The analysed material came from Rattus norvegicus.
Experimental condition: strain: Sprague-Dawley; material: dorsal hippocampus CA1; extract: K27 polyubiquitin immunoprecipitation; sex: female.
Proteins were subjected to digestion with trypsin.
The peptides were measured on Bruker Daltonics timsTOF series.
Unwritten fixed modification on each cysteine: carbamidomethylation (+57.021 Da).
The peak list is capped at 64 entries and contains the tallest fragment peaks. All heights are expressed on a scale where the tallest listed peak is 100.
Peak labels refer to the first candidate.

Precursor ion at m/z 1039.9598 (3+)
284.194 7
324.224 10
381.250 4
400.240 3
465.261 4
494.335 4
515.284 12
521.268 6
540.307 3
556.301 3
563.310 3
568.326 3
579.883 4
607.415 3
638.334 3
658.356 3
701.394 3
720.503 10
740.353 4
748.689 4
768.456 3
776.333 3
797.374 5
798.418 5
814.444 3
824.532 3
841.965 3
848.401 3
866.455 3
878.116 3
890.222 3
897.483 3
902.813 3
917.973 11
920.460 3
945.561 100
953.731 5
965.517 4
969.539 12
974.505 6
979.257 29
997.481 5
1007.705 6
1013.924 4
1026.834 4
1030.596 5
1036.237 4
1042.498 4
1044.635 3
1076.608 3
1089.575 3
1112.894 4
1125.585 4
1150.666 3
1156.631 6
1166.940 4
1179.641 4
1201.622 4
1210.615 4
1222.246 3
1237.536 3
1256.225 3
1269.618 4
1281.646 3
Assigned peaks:
- 824.532: y13++
- 1256.225: y21++
- 945.561: y24+++
- 284.194: b3
- 381.250: b4
- 494.335: b5
- 607.415: b6
- 720.503: b7
Putative peptide: AIVPILLDANVSTYDKIRIILLYIFLK [tentative]